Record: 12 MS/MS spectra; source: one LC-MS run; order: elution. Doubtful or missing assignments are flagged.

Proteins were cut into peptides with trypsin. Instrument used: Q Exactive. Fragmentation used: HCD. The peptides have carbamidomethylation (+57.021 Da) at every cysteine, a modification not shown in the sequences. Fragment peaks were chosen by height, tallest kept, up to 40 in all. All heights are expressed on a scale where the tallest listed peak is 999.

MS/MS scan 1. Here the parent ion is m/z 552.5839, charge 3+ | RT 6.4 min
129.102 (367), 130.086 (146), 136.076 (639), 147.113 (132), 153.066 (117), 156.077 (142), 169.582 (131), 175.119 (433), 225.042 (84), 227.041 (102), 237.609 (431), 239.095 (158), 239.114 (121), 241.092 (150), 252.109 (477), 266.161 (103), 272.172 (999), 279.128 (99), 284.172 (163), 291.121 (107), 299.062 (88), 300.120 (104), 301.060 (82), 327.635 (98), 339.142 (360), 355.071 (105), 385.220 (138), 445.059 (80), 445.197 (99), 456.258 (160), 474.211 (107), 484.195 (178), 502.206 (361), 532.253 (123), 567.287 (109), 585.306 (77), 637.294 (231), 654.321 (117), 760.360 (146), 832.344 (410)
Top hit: none found
Measured neutral mass: 1654.730 Da

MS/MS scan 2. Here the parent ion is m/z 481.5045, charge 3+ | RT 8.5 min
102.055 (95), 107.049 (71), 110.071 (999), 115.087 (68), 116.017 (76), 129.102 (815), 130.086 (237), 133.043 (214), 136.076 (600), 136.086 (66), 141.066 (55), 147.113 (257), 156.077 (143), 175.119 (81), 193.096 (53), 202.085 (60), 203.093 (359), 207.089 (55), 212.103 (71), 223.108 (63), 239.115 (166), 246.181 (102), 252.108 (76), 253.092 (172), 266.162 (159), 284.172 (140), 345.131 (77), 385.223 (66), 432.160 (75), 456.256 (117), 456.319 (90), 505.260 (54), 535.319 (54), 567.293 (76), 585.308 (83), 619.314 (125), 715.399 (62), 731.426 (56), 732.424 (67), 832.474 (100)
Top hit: no reliable match
Measured neutral mass: 1441.492 Da

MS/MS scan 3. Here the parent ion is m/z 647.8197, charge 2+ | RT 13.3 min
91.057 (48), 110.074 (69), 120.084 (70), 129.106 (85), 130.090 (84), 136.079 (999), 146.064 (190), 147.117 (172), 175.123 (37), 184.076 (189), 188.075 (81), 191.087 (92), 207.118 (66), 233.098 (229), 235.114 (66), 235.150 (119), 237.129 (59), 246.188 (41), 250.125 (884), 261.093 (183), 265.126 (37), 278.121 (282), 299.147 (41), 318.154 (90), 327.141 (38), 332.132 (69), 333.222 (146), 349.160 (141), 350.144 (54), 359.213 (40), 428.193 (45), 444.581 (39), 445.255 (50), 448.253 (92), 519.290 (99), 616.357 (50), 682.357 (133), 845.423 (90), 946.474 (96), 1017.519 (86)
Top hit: unassigned
Measured neutral mass: 1293.625 Da

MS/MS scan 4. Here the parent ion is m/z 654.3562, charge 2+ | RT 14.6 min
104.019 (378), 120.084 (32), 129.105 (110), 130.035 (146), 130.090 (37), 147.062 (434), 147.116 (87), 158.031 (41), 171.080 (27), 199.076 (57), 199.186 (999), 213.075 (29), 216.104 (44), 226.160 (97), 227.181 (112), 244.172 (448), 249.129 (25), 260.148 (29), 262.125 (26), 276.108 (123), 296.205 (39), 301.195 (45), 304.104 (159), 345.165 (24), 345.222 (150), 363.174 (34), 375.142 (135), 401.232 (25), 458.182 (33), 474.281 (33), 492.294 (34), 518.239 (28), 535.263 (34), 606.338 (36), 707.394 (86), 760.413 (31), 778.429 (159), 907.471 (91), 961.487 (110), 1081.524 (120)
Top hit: unknown
Measured neutral mass: 1306.698 Da

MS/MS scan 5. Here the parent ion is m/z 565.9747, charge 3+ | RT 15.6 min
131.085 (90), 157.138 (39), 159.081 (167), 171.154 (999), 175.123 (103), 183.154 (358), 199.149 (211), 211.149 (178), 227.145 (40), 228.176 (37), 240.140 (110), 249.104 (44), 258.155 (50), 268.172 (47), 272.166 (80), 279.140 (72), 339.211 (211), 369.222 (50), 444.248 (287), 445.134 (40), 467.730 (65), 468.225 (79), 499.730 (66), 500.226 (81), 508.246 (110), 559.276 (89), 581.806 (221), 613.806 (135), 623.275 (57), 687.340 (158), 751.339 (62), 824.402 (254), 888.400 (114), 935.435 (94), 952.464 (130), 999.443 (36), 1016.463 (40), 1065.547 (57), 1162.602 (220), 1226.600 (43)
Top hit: unknown
Measured neutral mass: 1694.902 Da

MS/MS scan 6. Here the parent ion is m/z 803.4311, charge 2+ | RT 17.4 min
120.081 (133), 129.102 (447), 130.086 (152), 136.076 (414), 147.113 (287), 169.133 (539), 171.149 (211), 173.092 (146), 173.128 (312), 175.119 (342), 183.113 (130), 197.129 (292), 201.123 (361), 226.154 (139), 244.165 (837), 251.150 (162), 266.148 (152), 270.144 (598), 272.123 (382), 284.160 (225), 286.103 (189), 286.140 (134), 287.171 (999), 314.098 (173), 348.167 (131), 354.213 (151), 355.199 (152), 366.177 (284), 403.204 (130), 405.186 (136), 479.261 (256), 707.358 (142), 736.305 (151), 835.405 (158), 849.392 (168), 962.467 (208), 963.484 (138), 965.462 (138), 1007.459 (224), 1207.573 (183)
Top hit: unassigned
Measured neutral mass: 1604.848 Da

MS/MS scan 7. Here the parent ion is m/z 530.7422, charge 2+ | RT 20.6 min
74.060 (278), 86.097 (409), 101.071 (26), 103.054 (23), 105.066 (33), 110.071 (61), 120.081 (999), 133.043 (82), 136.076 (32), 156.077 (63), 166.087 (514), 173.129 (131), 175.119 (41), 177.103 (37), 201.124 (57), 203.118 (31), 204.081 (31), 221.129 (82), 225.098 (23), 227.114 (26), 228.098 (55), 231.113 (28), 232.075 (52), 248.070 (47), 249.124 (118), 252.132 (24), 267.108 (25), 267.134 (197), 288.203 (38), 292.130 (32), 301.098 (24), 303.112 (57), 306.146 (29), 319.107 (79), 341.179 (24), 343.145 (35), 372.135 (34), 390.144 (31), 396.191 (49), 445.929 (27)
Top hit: no peptide assigned
Measured neutral mass: 1059.470 Da

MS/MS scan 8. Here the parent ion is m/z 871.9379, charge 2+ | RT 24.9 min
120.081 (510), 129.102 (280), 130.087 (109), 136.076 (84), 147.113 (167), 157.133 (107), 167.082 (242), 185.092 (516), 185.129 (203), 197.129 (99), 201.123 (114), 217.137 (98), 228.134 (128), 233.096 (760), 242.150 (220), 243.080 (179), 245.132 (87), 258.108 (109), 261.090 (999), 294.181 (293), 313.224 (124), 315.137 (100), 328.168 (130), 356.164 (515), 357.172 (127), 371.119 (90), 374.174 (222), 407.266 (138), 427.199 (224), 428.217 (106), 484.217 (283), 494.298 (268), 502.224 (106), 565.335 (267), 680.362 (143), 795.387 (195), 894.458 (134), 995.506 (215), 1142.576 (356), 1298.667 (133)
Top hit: unidentified
Measured neutral mass: 1741.861 Da

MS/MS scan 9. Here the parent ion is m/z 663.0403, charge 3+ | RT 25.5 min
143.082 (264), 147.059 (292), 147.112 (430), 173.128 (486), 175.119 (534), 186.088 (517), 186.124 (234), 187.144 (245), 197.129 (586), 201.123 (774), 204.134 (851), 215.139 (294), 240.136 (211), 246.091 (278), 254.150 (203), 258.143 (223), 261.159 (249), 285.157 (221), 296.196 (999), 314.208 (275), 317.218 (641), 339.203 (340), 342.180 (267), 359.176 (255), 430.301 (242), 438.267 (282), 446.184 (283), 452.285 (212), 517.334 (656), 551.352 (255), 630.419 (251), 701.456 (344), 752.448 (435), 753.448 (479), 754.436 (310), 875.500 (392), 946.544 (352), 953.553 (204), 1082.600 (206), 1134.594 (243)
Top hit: unidentified
Measured neutral mass: 1986.099 Da

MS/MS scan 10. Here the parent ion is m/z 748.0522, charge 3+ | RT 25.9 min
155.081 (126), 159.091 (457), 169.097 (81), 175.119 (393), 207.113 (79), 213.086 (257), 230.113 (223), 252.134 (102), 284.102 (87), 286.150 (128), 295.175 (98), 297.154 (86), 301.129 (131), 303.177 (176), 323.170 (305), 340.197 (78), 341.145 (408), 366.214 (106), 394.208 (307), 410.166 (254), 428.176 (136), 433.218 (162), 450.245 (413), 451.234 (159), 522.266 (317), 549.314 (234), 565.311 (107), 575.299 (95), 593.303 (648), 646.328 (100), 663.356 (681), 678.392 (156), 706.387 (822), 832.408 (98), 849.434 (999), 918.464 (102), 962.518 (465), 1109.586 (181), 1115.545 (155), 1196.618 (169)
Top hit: unidentified
Measured neutral mass: 2241.135 Da

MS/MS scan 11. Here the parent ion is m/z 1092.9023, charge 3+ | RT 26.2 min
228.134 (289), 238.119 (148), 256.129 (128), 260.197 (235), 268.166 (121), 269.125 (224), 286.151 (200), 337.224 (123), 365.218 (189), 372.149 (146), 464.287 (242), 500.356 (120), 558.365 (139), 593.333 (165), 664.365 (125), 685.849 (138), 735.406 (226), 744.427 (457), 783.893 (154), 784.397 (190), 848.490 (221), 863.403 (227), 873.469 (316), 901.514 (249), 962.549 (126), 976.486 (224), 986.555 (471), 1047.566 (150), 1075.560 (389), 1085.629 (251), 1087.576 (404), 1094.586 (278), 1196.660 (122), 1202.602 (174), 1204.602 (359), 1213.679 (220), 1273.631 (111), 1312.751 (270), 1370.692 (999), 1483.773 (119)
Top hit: ERPFFGELVEGM[+15.9949]TSGPTIVQVLEGENAILK
Conf.: good
Alternative assignments: none
Calculated monoisotopic mass: 3275.6748 Da
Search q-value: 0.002
Measured neutral mass: 3275.685 Da
Order not fixed by the main ion series: E1-R2, P3-E7, G11-I18, G24-E25, N26-I28, L29-K30
Peak labels: internal VQ = 228.134, internal GPT-H2O = 238.119, internal GPT = 256.129, y2 = 260.197, b2-NH3 = 269.125, b2 = 286.151, internal GENA = 372.149, y5 = 558.365, y7 = 744.427, b7 = 863.403, y8 = 873.469, b8 = 976.486, y9 = 986.555, a9 = 1047.566, b9 = 1075.560, y10 = 1085.629, y11-NH3 = 1196.660, b10 = 1204.602, y11 = 1213.679, y12 = 1312.751

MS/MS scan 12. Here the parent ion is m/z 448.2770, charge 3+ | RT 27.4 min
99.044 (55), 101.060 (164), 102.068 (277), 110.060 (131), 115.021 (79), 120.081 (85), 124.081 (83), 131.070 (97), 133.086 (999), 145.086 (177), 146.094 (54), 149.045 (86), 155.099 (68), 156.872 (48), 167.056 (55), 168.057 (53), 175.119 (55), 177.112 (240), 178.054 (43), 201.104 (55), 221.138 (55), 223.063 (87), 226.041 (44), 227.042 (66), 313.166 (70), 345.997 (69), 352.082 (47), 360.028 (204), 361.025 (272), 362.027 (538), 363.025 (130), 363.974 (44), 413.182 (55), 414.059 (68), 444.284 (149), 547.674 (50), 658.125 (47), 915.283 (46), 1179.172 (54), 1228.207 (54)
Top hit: unknown
Measured neutral mass: 1341.809 Da